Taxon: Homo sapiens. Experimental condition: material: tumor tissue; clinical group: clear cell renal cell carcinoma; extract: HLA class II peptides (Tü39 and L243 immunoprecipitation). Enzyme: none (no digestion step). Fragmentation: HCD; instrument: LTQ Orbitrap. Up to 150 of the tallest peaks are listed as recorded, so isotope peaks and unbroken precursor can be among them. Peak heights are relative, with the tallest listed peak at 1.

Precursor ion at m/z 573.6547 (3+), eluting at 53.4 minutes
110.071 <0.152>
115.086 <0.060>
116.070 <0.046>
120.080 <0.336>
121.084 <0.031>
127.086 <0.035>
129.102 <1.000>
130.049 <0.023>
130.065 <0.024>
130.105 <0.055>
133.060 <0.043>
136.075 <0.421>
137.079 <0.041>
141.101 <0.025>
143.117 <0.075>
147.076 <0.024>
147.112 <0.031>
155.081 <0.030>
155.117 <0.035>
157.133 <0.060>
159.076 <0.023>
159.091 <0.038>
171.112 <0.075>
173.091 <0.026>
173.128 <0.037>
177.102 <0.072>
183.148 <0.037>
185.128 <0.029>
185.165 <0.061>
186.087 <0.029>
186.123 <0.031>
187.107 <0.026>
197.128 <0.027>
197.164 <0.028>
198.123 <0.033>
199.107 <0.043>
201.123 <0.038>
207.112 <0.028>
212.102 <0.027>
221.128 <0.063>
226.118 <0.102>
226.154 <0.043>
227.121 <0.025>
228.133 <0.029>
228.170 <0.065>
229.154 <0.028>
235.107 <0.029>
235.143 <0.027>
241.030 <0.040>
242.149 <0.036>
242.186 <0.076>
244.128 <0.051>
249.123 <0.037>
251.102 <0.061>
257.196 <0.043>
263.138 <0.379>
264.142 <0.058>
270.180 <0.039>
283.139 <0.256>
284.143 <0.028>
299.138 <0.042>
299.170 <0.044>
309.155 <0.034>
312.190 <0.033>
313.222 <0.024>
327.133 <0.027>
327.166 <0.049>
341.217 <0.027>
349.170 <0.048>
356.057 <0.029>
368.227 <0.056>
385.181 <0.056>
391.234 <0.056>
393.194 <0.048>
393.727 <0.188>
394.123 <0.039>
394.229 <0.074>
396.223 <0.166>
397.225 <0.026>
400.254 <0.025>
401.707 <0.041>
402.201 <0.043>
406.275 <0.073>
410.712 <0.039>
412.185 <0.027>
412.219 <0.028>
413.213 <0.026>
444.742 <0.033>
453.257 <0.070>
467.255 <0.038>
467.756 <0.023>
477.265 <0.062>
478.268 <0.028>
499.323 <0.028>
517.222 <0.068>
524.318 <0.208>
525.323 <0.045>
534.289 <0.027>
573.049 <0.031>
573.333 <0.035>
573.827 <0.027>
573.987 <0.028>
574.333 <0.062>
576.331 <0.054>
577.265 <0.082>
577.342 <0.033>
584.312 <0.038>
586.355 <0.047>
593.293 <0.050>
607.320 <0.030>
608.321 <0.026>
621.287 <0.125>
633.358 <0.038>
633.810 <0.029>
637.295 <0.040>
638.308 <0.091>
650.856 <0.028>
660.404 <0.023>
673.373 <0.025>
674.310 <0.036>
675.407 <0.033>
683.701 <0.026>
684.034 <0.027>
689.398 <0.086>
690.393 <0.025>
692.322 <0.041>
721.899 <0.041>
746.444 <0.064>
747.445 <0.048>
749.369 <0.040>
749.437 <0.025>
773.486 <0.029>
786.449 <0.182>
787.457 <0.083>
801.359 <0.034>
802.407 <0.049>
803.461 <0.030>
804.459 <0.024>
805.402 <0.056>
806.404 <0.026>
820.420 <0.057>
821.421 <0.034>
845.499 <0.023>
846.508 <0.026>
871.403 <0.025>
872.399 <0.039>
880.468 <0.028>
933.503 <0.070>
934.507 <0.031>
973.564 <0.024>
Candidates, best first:
  KDDYVKALPGQLKPF 0.99
Modifications: none; Molecular formula: C81H127N19O22; Calculated mass: 1717.9403 Da; Cleavages seen: 7 of 14; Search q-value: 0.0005; Protein match: Glutathione S-transferase P (GSTP1, P09211); Taxon: Homo sapiens; Order taken from the database: K1-D2, D3-V5, K6-A7, G10-L12, P14-F15
Peak identities: y2 263.14 | y3 391.23 | y6 689.40 | y7 786.45 | y7++ 393.73 | b2 244.13 | b5 621.29 | b7 820.42 | b7++ 410.71 | b8 933.50 | b8++ 467.26 | b2-H2O 226.12 | b7-H2O 802.41 | b7-H2O++ 401.71 | b7-NH3++ 402.20 | a5 593.29 | internal PGQ 283.14 | internal GQL 299.17 | internal KAL 313.22 | internal DDY 394.12 | internal LPGQ 396.22 | internal PGQLK 524.32 | imm(F) 120.08 | imm(Y) 136.08 | imm(F) M+1 121.08 | imm(Y) M+1 137.08 | b2-H2O M+1 227.12 | y2 M+1 264.14 | internal PGQ M+1 284.14 | y7++ M+1 394.23 | internal LPGQ M+1 397.23 | b8++ M+1 467.76 | internal PGQLK M+1 525.32 | y7 M+1 787.46 | b7 M+1 821.42 | b8 M+1 934.51